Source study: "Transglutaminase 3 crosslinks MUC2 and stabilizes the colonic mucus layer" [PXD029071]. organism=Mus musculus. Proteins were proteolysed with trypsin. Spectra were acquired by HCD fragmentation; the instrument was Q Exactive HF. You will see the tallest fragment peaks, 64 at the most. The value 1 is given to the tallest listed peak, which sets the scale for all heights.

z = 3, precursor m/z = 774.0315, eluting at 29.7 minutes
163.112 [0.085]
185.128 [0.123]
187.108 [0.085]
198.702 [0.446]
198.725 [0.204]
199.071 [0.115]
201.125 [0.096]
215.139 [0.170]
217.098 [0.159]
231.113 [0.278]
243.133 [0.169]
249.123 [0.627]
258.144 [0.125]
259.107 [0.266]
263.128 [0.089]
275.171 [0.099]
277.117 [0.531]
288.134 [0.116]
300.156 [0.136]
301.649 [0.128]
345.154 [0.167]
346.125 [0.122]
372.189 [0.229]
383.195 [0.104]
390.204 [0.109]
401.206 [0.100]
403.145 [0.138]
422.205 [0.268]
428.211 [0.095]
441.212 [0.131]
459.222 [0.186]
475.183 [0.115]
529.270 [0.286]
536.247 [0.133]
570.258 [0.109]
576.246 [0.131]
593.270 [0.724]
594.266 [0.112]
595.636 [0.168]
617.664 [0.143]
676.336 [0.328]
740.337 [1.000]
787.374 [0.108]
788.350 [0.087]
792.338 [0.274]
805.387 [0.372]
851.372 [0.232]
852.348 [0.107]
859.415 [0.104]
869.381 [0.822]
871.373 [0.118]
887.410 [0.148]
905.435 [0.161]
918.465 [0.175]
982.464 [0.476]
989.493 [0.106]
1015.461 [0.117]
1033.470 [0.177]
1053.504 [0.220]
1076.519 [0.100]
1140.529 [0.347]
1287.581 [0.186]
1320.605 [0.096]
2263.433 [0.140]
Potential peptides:
1. EFLSEEGIQFSAIEFGNM[Oxidation]QK, 99%
Modified residues: oxidation on M18 | Theoretical neutral mass: 2319.0729 Da | Mass error: -0.1 ppm | Matched intensity: 71% | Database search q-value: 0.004 | From protein: Mucin-2 (Muc2, Q80Z19) | Protein positions: 177-196 | Measured neutral mass: 2319.073 Da | Specificity: one end was not made by the enzyme
Fragment ions:
- 275.171: y2+
- 422.205: y3+
- 536.247: y4+
- 593.270: y5+
- 740.337: y6+
- 869.381: y7+
- 982.464: y8+
- 1053.504: y9+
- 1140.529: y10+
- 277.117: b2+
- 390.204: b3+
- 792.338: b7+
- 1033.470: b9+
- 258.144: y2-NH3+
- 529.270: y5-CH4SO+
- 576.246: y5-NH3+
- 676.336: y6-CH4SO+
- 805.387: y7-CH4SO+
- 851.372: y7-H2O+
- 852.348: y7-NH3+
- 918.465: y8-CH4SO+
- 259.107: b2-H2O+
- 372.189: b3-H2O+
- 459.222: b4-H2O+
- 887.410: b8-H2O+
- 1015.461: b9-H2O+
- 1320.605: b12-H2O+
- 249.123: a2+
- 185.128: AI internal
- 201.125: LS internal
- 215.139: IE-CO internal
- 243.133: IE internal
- 300.156: EGI internal
- 346.125: SEE internal
- 403.145: SEEG internal
- 428.211: EGIQ internal